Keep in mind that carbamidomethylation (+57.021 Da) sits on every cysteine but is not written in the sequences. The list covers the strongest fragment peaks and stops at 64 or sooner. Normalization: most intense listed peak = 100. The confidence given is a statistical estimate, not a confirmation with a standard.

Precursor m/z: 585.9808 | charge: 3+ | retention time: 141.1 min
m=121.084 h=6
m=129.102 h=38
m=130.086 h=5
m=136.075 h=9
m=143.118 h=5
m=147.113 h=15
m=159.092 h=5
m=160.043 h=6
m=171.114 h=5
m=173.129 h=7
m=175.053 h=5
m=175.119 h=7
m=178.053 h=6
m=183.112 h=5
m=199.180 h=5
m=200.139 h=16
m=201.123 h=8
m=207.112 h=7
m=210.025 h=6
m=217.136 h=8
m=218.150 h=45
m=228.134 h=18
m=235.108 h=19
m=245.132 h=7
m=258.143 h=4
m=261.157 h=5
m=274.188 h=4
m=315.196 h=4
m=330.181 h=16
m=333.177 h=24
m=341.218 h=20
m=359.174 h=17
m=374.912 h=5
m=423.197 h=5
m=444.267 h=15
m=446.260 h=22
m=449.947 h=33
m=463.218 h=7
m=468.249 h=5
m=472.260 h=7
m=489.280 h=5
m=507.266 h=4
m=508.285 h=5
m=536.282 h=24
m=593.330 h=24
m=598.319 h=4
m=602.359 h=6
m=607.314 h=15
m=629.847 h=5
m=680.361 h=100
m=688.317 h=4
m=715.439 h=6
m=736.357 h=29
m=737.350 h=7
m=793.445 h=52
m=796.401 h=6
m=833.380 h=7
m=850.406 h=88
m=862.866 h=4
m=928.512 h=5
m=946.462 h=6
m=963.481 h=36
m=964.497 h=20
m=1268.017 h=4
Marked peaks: y1 +K = 147.113, y2 +A = 218.150, y3 +D = 333.177, y4 +L = 446.260, y5 +F = 593.330, y6 +S = 680.361, y7 +L = 793.445, b2 +GL = 171.114, b4 +DH = 423.197, b5 +I = 536.282, b6 +A = 607.314, b7 +E = 736.357, b8 +N = 850.406, b9 +I = 963.481, y1-H2O = 129.102, y1-NH3 = 130.086, y2-H2O = 200.139, y2-NH3 = 201.123, b8-NH3 = 833.380, b9-NH3 = 946.462, b15-H2O^2 = 796.401, a2 = 143.118, a3 = 258.143, a5 = 508.285, int(SF-CO) = 207.112, int(NI) = 228.134, int(SF) = 235.108, int(FL) = 261.157, int(NIL) = 341.218, int(SFLD) = 463.218
Proposed sequence: GLDHIAENILSFLDAK
Confidence in the match: 99%
Modifications: none | Elemental formula: C79H126N20O25 | Error: +0.2 ppm | Bond coverage: 13 of 15 | Species: Nematostella vectensis | Order taken from the database: G1-L2, D3-H4

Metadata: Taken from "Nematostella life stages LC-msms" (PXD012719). The material is from Nematostella vectensis. The protease here was trypsin. Mass spectrometer Q Exactive, fragmentation HCD.